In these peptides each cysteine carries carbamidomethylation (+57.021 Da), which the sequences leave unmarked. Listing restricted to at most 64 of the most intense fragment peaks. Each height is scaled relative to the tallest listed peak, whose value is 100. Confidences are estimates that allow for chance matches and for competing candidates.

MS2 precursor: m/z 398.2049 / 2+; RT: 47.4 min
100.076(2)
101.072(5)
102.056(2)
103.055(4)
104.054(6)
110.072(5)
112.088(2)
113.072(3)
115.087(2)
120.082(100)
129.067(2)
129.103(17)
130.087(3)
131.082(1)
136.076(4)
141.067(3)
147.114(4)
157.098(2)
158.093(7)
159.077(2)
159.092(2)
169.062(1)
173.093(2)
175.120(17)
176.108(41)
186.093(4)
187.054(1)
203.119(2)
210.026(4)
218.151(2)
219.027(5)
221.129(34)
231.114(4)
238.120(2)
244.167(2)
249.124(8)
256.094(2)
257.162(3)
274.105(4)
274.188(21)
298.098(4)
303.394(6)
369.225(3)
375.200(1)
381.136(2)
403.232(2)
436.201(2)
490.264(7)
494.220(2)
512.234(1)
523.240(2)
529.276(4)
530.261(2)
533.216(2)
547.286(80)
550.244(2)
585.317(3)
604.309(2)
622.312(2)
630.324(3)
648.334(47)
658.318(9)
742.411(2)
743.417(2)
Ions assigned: 175.120 y1 +R, 274.188 y2 +V, 403.232 y3 +E, 490.264 y4 +S, 547.286 y5 +G, 648.334 y6 +T, 249.124 b2 +FT, 158.093 y1-NH3, 257.162 y2-NH3, 529.276 y5-H2O, 530.261 y5-NH3, 630.324 y6-H2O, 231.114 b2-H2O, 221.129 a2, 131.082 int TG-CO, 141.067 int TG-H2O, 159.077 int TG, 256.094 int GSE-H2O, 274.105 int GSE, 102.056 immonium E, 112.088 immonium R-NH3, 120.082 immonium F
Top candidate: FTGSEVR - 99%
Precursor mass error: +3.7 ppm
Explained intensity: 67%
Bonds covered: 6 of 6
Source protein: Mitochondrial-processing peptidase subunit beta (UQCR-C1, Q9VFF0)
Organism: Drosophila melanogaster

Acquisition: The biological source of the sample is Drosophila melanogaster. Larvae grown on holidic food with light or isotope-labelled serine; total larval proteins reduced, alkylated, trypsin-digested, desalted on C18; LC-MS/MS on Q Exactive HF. Digested with trypsin. Note that fragmentation was by HCD.